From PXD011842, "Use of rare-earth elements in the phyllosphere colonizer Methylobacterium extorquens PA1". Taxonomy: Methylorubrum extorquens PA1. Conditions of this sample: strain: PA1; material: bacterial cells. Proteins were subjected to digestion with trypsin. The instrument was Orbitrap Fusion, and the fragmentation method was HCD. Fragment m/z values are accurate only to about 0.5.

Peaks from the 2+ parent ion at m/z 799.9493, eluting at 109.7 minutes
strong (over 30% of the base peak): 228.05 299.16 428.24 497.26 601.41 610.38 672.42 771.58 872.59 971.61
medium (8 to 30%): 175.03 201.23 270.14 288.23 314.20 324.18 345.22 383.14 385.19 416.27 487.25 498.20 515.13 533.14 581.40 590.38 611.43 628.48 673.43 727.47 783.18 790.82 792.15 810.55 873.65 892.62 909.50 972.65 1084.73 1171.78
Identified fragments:
175.03  y1
228.05  b2
270.14  y2-H2O
288.23  y2
299.16  b3
345.22  y3
416.27  y4
428.24  b4
487.25  y5 or a5
497.26  b5-H2O
498.20  b5-H2O iso1
515.13  b5
601.41  y6
610.38  b6-H2O
611.43  b6-H2O iso1
628.48  b6
672.42  y7
673.43  y7 iso1
727.47  b7
771.58  y8
790.82  p-H2O(2+)
810.55  b8-H2O
872.59  y9
873.65  y9 iso1
909.50  b9-H2O
971.61  y10
972.65  y10 iso1
1084.73  y11
1171.78  y12
Peptide candidates:
1. (+43.01)-ALAESIVTVANAAGLR - probable, 85%
Modified residues: carbamylation on the N-terminus; Molecular formula: C68H119N21O23; Calculated mass: 1597.8788 Da; Mass error: +3.3 ppm; Bonds covered: 13 of 15; Taxon: Methylorubrum extorquens; Measured neutral mass: 1597.884 Da